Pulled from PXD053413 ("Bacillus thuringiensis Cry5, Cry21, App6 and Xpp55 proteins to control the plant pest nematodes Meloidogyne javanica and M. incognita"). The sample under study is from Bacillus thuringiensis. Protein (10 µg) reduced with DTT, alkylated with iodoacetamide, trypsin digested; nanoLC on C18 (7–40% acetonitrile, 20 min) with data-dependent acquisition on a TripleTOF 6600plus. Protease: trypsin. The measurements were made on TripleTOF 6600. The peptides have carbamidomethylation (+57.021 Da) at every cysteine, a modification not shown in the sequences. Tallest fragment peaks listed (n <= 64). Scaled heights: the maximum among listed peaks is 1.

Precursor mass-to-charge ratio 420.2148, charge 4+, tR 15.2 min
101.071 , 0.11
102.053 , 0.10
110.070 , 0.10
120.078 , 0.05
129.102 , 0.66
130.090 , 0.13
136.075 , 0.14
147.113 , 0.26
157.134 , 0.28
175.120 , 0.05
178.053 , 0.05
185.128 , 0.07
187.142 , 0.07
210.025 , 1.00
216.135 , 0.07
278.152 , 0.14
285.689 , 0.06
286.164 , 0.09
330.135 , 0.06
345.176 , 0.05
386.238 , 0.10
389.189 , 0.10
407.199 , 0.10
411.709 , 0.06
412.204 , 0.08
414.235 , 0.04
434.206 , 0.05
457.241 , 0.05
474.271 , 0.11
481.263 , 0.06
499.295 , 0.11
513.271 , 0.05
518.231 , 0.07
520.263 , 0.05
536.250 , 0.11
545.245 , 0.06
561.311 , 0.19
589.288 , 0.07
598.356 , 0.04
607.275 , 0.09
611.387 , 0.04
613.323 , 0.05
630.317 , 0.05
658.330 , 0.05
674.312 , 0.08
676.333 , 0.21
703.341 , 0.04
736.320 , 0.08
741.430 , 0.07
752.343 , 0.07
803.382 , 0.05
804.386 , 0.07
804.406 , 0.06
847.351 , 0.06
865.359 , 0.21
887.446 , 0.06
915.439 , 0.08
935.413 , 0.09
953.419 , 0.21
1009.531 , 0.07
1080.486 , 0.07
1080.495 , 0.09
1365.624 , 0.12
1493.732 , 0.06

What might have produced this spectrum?
AIKEGVSKEEAEEMK (near certain)

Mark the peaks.
129.102: y1-H2O | 157.134: a2 | 147.113: y1 | 865.359: y7 | 278.152: y2 | 1365.624: y12 | 499.295: b5 | 407.199: y3 | 389.189: y3-H2O | 607.275: y5 | 736.320: y6 | 674.312: y12-H2O(2+) | 1080.486: y9 | 185.128: b2 | 518.231: y4-H2O | 1493.732: y13 | 847.351: y7-H2O | 345.176: int SKE | 414.235: int KEGV | 598.356: b6

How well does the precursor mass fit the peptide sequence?
The theoretical m/z is 420.2146, which gives an error of +0.6 ppm.

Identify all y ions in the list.
y1, y2, y3, y5, y6, y7, y9, y12 and y13.

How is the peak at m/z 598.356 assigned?
The identity of the m/z 598.356 peak is b6: the first 6 residues (AIKEGV), charge 1+.

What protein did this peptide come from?
Large ribosomal subunit protein bL12 (rplL, A0A2B3KF65), residues 92 to 106.